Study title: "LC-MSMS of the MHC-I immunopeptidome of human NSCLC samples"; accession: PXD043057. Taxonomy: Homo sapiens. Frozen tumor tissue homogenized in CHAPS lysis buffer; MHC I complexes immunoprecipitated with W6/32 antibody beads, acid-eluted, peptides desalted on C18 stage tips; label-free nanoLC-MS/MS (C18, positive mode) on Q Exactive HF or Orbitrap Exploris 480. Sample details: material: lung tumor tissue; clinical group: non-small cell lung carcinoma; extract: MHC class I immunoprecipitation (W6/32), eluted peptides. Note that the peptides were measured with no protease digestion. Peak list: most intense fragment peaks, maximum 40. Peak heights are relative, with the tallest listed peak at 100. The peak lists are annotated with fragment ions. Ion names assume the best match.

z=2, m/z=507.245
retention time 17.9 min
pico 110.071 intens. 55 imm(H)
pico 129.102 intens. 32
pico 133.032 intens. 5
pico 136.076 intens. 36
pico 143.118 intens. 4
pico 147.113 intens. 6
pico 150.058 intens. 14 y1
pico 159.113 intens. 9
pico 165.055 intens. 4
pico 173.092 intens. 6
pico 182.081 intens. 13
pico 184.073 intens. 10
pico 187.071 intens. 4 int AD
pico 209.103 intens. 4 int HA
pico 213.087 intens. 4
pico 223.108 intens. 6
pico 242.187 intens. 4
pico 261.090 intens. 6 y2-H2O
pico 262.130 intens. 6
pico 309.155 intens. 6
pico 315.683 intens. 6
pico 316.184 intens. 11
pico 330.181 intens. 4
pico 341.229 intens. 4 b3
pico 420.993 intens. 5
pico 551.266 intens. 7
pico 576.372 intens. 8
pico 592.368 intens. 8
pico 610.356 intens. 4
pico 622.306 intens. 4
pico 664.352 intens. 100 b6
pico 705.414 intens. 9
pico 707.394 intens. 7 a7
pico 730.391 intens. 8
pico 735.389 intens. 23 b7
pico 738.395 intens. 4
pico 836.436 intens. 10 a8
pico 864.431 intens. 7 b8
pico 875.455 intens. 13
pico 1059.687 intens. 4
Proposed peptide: LARHADAEM (confident, 99%)
Mods: none
Elemental formula: C41H68N14O14S
Calculated monoisotopic mass: 1012.4760 Da
Share of listed intensity explained: 49%
Backbone bonds with an ion: 4 of 8
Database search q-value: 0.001
Protein: Mitogen-activated protein kinase 13 (MAPK13, O15264)
Position in protein: 171-179
Organism: Homo sapiens
Residues whose order the peaks leave open: L1-R3, H4-D6